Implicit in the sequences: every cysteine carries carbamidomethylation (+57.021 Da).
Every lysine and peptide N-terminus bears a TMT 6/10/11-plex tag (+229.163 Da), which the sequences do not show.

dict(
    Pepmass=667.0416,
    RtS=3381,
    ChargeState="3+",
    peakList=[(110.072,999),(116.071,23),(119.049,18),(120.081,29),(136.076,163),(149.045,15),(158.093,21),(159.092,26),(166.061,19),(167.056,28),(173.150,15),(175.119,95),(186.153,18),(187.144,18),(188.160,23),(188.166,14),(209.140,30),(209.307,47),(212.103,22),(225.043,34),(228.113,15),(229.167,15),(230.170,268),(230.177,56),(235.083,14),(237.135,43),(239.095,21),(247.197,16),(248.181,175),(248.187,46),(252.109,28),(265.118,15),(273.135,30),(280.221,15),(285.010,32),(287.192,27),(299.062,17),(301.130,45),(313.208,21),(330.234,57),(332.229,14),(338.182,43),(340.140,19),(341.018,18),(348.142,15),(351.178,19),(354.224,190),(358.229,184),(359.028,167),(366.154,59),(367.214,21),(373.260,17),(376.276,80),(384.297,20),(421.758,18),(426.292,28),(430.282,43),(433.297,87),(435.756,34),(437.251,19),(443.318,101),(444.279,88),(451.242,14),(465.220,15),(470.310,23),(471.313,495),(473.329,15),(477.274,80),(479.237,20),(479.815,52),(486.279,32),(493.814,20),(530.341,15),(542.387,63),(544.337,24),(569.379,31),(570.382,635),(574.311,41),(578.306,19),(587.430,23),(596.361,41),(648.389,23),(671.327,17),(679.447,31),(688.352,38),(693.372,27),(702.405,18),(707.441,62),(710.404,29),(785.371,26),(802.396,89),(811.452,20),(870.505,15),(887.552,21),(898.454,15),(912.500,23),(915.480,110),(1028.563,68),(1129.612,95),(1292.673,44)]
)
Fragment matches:
ion	m/z
y1	175.12
y2	338.18
y3	437.25
y4	574.31
y5	688.35
y6	802.40
y7	915.48
y8	1028.56
y9	1129.61
y10	1292.67
b1	287.19
b2	358.23
b3	471.31
b4	570.38
b5	707.44
b5++	354.22
b6	870.51
b6++	435.76
b7++	486.28
y1-NH3	158.09
y5-NH3	671.33
y6-NH3	785.37
y7-NH3	898.45
b7-H2O++	477.27
a2	330.23
a3	443.32
a4	542.39
a5	679.45
int VH-CO	209.14
int VH	237.14
int NH	252.11
int YT	265.12
int HY-CO	273.14
int HY	301.13
int NHV	351.18
int NNH	366.15
int NNHV	465.22
int LNNH	479.24
imm. H	110.07
imm. Y	136.08
whole tag	230.17
Candidate: GAIVHYTILNNHVYR
Confidence: very high, 99%
PTMs: only the fixed ones | Molecular formula: C89[13C]4H144N25[15N]O23 | Calculated mass: 1998.1002 Da | Intensity explained: 71% | Source protein: Protein O-glucosyltransferase 3 (POGLUT3, Q7Z4H8) | Protein positions: 191-205 | Protein's organism: Homo sapiens
Probably mixed in: KWNVTTTNYGK, 3+, precursor 667.06. Ions: y1 376.28, y2 433.30, y3 596.36, y4 710.40, y5 811.45, b3 887.55, y6 912.50

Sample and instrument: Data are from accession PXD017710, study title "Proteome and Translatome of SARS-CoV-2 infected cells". Sample origin: Homo sapiens. Human cells were infected with SARS-CoV-2 and their proteome and translatome were profiled at 2, 6, 10 and 24 hours after infection. Samples were multiplexed with TMT labelling, with a bridge channel of control sample, and the pooled multiplex was fractionated by high-pH reversed-phase chromatography. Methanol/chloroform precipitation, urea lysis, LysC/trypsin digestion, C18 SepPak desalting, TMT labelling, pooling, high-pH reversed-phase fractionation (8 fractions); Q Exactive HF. Recorded for this sample: run type: fraction series; material: cells; fraction: 8. Digestion protease: trypsin. MS2 spectra: HCD, acquired on Q Exactive HF.